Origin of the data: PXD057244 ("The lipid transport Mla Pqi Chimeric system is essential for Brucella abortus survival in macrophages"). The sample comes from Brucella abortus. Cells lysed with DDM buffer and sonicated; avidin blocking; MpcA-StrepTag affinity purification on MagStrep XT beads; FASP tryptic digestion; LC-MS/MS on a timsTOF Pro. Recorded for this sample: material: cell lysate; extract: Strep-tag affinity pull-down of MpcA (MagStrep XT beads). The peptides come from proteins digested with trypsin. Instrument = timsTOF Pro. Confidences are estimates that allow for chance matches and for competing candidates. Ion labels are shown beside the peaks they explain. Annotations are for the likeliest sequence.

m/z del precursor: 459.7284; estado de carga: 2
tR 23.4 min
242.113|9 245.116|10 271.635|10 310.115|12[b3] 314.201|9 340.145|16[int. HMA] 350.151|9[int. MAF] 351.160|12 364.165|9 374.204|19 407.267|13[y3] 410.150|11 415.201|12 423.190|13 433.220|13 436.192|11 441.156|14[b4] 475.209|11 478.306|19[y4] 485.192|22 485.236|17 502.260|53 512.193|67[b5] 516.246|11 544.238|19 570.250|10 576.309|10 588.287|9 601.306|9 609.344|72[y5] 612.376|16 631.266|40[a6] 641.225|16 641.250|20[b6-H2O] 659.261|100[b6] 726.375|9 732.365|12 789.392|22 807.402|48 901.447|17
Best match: DGHMAFIK 99%
Mods: none | Elemental formula: C41H63N11O11S | Calculated mass: 917.4429 Da | Precursor mass error: -0.7 ppm | Bonds covered: 4 of 7 | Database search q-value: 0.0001 | Source protein: Aldoketomutase (gloA, Q57CM6) | Taxon: Brucella abortus | Neutral mass: 917.442 Da